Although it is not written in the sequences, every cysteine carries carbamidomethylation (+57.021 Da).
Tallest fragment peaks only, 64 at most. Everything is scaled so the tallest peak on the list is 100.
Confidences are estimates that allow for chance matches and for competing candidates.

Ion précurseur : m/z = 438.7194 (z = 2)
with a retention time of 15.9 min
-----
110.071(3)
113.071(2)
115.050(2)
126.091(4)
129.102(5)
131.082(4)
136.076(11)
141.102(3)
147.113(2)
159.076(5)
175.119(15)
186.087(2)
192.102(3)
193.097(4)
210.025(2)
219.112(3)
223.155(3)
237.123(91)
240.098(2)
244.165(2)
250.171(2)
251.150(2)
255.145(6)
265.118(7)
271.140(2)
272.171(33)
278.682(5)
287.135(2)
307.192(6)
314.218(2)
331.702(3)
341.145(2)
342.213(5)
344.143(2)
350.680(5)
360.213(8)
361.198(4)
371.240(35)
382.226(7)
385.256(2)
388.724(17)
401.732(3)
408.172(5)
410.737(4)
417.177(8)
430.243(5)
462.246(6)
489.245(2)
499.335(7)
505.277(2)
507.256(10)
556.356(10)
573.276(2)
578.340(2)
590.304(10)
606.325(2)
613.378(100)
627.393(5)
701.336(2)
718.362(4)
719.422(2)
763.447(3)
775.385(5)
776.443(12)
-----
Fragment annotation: 131.082 -> a2, 159.076 -> b2, 175.119 -> y1, 287.135 -> b3, 350.680 -> y5-H2O++, 361.198 -> y2, 462.246 -> y3, 573.276 -> y4-NH3, 590.304 -> y4, 701.336 -> y5-NH3, 718.362 -> y5, 775.385 -> y6
Candidate: TGQQTWR [90%]
Modified residues: none
Calculated monoisotopic mass: 875.4250 Da
Mass error: -0.8 ppm
Matched intensity: 12%
Bonds covered: 6 of 6
From protein: alpha-1,2-Mannosidase (A0A0F7SNW2)
Residues: 374-380
Protein's organism: Phaffia rhodozyma
Stretches of unproven order: none

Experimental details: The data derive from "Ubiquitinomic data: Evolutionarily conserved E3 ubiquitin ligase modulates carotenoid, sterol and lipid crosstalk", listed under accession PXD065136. The biological material was derived from Phaffia rhodozyma. Experimental condition: strain: CBS 6938; genotype: wild type; material: cells; time: 12 h culture; extract: K-ε-GG ubiquitin remnant peptide enrichment. The protein sample was treated with trypsin for digestion. Mass spectrometer Q Exactive HF-X, fragmentation HCD.